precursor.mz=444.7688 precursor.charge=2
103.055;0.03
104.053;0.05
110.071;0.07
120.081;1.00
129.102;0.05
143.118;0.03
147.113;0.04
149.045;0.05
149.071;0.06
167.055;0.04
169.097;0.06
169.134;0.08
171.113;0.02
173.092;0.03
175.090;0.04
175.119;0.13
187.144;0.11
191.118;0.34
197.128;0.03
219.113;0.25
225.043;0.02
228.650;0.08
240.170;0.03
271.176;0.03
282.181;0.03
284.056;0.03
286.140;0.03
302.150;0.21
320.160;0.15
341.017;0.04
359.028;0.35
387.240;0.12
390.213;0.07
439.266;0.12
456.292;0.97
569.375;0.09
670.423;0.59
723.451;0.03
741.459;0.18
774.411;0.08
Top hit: FATIPALR
Probability: 99%
Also possible: nothing close
Chemical formula: C42H69N11O10; Calculated monoisotopic mass: 887.5229 Da; Error: +0.2 ppm; Share of listed intensity explained: 75%; Bonds covered: 5 of 7; Order taken from the database: P5-L7
Annotated peaks:
mz,ion
120.081,imm. F
169.097,PA internal
173.092,AT internal
175.119,y1
191.118,a2
219.113,b2
228.650,y4^2
271.176,y2-NH3
282.181,IPA internal
302.150,b3-H2O
320.160,b3
439.266,y4-NH3
456.292,y4
569.375,y5
670.423,y6
723.451,y7-H2O
741.459,y7

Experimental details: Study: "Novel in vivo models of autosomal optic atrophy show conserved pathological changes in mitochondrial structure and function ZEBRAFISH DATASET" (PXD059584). Source organism: Danio rerio. The proteins were cleaved with trypsin. Analysis was carried out on Q Exactive. Processing: isotope clusters collapsed and converted to charge 1; other peaks left as measured.